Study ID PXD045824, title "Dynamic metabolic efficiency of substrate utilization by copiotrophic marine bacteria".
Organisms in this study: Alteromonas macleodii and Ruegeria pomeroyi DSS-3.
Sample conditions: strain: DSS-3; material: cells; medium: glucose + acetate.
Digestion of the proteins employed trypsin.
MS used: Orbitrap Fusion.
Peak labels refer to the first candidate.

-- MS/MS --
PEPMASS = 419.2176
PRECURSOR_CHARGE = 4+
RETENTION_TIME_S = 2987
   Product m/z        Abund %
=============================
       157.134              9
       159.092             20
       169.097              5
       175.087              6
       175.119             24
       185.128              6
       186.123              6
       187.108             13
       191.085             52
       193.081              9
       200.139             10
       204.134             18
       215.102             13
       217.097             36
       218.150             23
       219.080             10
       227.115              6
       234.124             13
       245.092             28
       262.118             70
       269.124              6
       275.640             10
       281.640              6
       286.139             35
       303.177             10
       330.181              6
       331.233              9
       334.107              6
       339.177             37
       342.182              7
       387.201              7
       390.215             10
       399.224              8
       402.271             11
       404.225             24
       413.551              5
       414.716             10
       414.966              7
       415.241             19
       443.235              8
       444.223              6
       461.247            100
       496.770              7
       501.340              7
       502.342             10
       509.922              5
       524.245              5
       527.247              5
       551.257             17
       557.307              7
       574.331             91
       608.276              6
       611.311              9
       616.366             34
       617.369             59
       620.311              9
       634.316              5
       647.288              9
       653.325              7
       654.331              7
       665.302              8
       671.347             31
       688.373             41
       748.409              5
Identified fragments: imm W = 159.09, y2-H2O = 186.12, y2-NH3 = 187.11, y2 = 204.13, b5-H2O++ = 275.64, b3-NH3 = 339.18, y3 = 390.22, prec-H2O++++ = 414.72, prec-NH3++++ = 414.97, y7++ = 415.24, y8++ = 496.77, b14+++ = 509.92, b5-NH3 = 551.26, b6-NH3 = 608.28, y11++ = 611.31, b12-NH3++ = 634.32, b7-NH3 = 665.30
Suggested sequence: QARPDGGYSRPVWGK
Certainty: high, 90%
Competing matches: -
Formula: C74H112N24O21 | Intensity explained: 19% | Cleavages seen: 6 of 14 | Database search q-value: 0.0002 | Species: Ruegeria pomeroyi | Residues the ladder does not order: Q1-P4, D5-G7, S9-V12
Probably mixed in: SMDVAIAK/2 at m/z 417.72, with y2 = 218.15, b2 = 219.08, y3 = 331.23, b3 = 334.11, y4 = 402.27, y5 = 501.34, y6 = 616.37